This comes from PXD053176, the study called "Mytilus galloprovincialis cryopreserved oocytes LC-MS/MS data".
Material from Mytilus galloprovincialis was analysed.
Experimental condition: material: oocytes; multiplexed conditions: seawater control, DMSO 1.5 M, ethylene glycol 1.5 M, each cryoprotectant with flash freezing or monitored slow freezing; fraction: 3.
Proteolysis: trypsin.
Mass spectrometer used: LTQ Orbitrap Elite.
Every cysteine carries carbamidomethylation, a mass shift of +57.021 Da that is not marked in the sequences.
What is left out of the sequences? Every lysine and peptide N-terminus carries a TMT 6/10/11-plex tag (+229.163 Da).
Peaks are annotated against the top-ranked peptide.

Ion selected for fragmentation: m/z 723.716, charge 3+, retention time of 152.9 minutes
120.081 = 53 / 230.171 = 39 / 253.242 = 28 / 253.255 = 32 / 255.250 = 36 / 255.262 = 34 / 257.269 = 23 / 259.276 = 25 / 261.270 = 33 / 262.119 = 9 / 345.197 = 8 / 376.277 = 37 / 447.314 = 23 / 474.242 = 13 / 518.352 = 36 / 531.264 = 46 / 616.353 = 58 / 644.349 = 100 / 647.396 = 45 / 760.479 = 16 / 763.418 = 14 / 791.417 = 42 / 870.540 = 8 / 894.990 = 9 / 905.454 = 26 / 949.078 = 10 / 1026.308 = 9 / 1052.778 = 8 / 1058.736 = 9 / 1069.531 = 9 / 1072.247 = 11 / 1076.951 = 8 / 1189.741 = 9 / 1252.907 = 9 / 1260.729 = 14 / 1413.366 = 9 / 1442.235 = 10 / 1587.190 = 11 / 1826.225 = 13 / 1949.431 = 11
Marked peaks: 376.277: y1 +K, 447.314: y2 +A, 518.352: y3 +A, 647.396: y4 +E, 760.479: y5 +L, 345.197: b1 +D, 474.242: b2 +E, 531.264: b3 +G, 644.349: b4 +I, 791.417: b5 +F, 905.454: b6 +N, 616.353: a4, 763.418: a5, 262.119: int FN, 120.081: F immonium, 230.171: tag ion
Possible identities:
1) DEGIFNQNDFLEAAK - 0.90
PTMs: only the fixed ones
Calculated mass: 2168.1155 Da
Explained intensity: 60%
Bond coverage: 11 of 14
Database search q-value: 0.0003
Source protein: Glutathione S-transferase kappa (MGAL_10B065926, A0A8B6DPN9)
Precursor neutral mass: 2168.126 Da